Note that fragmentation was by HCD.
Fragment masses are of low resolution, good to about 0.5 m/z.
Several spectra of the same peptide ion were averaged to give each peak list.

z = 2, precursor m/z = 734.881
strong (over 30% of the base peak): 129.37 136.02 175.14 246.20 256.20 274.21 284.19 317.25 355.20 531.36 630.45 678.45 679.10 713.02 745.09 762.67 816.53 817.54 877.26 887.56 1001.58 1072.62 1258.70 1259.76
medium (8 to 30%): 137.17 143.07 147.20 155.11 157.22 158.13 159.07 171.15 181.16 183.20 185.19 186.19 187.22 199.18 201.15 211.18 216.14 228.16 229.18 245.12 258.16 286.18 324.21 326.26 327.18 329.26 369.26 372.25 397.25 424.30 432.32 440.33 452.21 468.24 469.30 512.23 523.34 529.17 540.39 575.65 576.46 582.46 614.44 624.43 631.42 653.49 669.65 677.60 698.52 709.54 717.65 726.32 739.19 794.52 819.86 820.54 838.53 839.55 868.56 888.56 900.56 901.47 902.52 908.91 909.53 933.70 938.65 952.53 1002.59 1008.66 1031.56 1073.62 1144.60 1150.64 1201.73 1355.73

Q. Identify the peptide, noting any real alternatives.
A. LPGEANAWVVDAAR (confidence 99%)

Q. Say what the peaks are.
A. y13(2+) (678.45); y7 (816.53); y12 (1258.70); y6 (630.45); y3 (317.25); y10 (1072.62); y8 (887.56); y9 (1001.58); y5 (531.36); y2 (246.20); y1 (175.14); y12 isotope (1259.76); y7 isotope (817.54); y9 isotope (1002.59); a2 (183.20); b2 (211.18); y4 (432.32); y10 isotope (1073.62); a4 (369.26); b4 (397.25); y11 (1201.73); y8 isotope (888.56); y2-NH3 (229.18); y6 isotope (631.42); y1-H2O (157.22); imm(W) (159.07); y13 (1355.73); b8 (839.55); b6 (582.46); b5 (468.24); a5 (440.33); b9 (938.65); b7 (653.49)

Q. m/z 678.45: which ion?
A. The signal at m/z 678.45 corresponds to y13(2+), namely the last 13 residues (PGEANAWVVDAAR), charge 2+.